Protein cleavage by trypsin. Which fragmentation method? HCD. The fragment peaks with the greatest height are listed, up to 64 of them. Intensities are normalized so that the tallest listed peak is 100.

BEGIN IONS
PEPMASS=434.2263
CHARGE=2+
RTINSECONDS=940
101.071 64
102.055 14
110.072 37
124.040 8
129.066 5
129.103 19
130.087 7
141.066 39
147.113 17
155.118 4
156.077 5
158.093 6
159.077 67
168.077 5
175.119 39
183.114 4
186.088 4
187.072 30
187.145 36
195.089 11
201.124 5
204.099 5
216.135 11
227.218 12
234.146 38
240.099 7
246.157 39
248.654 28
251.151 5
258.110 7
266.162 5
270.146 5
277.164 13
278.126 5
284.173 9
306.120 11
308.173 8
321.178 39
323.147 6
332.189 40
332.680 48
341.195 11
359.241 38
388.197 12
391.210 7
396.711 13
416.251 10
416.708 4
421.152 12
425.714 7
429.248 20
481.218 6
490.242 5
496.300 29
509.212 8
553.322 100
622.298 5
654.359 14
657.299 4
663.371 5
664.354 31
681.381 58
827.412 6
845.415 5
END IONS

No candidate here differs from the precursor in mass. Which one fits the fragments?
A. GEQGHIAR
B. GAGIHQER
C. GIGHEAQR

(A)

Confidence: 0.99
Peak labels: [(175.119, "y1"), (246.157, "y2"), (359.241, "y3"), (496.300, "y4"), (248.654, "y4++"), (553.322, "y5"), (277.164, "y5++"), (681.381, "y6"), (341.195, "y6++"), (187.072, "b2"), (509.212, "b5"), (622.298, "b6"), (158.093, "y1-NH3"), (664.354, "y6-NH3"), (332.680, "y6-NH3++"), (396.711, "y7-H2O++"), (159.077, "a2"), (481.218, "a5"), (425.714, "prec-NH3++"), (186.088, "QG internal"), (195.089, "GH internal"), (240.099, "EQ-H2O internal"), (251.151, "HI internal"), (258.110, "EQ internal"), (308.173, "GHI internal"), (323.147, "QGH internal"), (101.071, "Q immonium"), (102.055, "E immonium"), (110.072, "H immonium")]